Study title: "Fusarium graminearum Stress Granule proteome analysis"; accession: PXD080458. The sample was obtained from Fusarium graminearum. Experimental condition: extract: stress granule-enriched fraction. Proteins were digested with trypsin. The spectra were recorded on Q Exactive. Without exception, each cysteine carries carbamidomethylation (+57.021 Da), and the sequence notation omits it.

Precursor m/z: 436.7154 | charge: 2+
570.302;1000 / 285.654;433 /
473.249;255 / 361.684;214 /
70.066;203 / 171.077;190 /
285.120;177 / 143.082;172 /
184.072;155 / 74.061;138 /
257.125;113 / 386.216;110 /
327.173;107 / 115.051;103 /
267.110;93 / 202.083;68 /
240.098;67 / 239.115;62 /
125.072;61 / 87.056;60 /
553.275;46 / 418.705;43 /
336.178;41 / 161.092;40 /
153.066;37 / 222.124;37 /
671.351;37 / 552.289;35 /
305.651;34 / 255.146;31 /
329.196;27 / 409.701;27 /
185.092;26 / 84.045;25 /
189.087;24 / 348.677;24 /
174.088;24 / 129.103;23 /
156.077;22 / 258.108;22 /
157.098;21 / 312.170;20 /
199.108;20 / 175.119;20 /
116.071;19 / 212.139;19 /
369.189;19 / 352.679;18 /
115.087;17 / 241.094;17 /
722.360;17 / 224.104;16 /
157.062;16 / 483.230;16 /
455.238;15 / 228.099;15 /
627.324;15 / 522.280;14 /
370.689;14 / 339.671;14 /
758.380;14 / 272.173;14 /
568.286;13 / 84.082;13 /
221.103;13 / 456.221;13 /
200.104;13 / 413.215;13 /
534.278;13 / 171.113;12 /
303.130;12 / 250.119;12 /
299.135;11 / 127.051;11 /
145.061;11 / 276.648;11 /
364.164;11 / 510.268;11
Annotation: y6+ 570.302 | y6++ 285.654 | y5+ 473.249 | imm. P 70.066 | int. ST-H2O 171.077 | b4-H2O+ 285.120 | b3-H2O+ 184.072 | imm. T 74.061 | y4+ 386.216 | y7-H2O++ 327.173 | b2+ 115.051 | b3+ 202.083 | a2+ 87.056 | y6-NH3+ 553.275 | y7++ 336.178 | int. ST-CO 161.092 | y7+ 671.351 | y6-H2O+ 552.289 | y2-NH3+ 255.146 | y3+ 329.196 | int. PS 185.092 | int. ST 189.087 | a3+ 174.088 | int. PS-CO 157.098 | y3-NH3+ 312.170 | int. TP 199.108 | y1+ 175.119 | y4-NH3+ 369.189 | y5-H2O+ 455.238 | y8-H2O++ 370.689 | y8+ 758.380 | y2+ 272.173 | y5-NH3+ 456.221 | int. TP-CO 171.113 | b4+ 303.130 | int. PSGG 299.135 | int. GS-H2O 127.051 | int. GS 145.061 | y6-H2O++ 276.648
Possible peptides: {"GGSTPSGGPR": "99%"}
Formula: C34H57N13O14; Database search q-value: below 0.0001; Source protein: End binding 1 protein (FUG_LOCUS103818, A0A1B0P444); Location: 142-151